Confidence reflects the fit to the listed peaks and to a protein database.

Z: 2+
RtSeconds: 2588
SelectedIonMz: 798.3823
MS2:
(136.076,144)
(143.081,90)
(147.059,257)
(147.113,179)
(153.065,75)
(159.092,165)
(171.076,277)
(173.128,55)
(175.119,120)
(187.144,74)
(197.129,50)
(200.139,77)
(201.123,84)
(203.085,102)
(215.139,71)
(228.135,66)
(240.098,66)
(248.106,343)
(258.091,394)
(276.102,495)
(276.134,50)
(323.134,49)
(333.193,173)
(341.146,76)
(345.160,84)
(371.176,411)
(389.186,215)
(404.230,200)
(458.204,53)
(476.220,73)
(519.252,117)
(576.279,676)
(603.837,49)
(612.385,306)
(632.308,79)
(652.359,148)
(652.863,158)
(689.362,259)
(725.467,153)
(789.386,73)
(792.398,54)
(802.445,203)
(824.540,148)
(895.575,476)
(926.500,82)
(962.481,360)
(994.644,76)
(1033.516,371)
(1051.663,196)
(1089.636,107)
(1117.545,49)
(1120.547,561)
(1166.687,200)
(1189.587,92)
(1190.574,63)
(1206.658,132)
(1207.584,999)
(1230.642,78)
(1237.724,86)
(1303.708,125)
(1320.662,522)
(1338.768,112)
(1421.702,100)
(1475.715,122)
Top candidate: C(+71.04)TLSSAC(+57.02)LIGDAWK (confidence 0.90)
PTMs: propionamide on C1 and carbamidomethylation on C7 | Precursor mass error: +1.1 ppm | Bonds covered: 13 of 13 | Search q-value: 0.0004 | From protein: tRNA (34-2'-O)-methyltransferase regulator WDR6 (WDR6, Q9NNW5) | Protein's organism: Homo sapiens | Observed mass: 1594.750 Da
Fragment ions:
a1	147.06
y1	147.11
W immonium	159.09
internal LS-CO	173.13
internal TL-CO	187.14
internal TL-H2O	197.13
internal LS	201.12
internal TL	215.14
a2	248.11
b2-H2O	258.09
b2	276.10
y2	333.19
internal AC(+57.02)L	345.16
b3-H2O	371.18
b3	389.19
y3	404.23
b4-H2O	458.20
b4	476.22
y4	519.25
y5	576.28
y6	689.36
y7	802.45
y8	962.48
y9	1033.52
y10	1120.55
y11	1207.58
y12	1320.66
y13	1421.70

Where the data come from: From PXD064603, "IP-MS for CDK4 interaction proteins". The sample was sourced from Homo sapiens. Experimental condition: strain: HEK-293T; material: cells; genotype: Flag-CDK4 overexpression; treatment: anti-Flag immunoprecipitation; time: 48 h after transfection; extract: Flag M2-agarose pull-down, SDS-PAGE. Digested with trypsin. Precursors were fragmented using HCD; instrument: Orbitrap Fusion Lumos.